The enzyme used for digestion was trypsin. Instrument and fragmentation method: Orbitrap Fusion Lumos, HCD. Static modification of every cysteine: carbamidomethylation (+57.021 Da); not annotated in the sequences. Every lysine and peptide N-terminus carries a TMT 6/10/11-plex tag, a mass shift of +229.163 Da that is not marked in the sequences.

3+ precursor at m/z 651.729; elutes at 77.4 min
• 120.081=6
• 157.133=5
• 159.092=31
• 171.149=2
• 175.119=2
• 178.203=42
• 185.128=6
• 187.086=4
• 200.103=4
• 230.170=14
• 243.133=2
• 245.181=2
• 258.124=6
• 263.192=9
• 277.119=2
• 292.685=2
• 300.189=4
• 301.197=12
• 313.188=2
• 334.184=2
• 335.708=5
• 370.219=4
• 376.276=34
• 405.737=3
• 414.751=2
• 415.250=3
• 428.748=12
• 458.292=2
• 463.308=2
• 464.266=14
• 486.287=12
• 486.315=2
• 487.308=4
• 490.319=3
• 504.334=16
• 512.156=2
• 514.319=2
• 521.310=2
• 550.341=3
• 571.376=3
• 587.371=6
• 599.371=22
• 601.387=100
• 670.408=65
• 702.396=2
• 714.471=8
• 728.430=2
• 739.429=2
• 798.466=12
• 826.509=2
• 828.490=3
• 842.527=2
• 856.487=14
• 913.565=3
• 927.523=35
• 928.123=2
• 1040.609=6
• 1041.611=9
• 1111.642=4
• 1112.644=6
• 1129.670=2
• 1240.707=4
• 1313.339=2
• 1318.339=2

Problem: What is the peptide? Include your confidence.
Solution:
* ANAIAWALAQIPQK (very strong)

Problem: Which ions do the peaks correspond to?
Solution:
376.276  y1 +K
504.334  y2 +Q
601.387  y3 +P
301.197  y3++
714.471  y4 +I
842.527  y5 +Q
913.565  y6 +A
415.250  b2 +AN
486.287  b3 +A
599.371  b4 +I
670.408  b5 +A
856.487  b6 +W
927.523  b7 +A
1040.609  b8 +L
1111.642  b9 +A
487.308  y2-NH3
292.685  y3-NH3++
458.292  a3
571.376  a4
828.490  a6
157.133  int. AI-CO
185.128  int. AI
200.103  int. AQ
258.124  int. AW
313.188  int. LAQ
159.092  W immonium
230.170  intact tag

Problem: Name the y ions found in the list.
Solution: y1, y2, y3, y4, y5 and y6.

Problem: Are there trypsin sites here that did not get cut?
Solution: None were missed.

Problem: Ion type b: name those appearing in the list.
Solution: b2, b3, b4, b5, b6, b7, b8 and b9.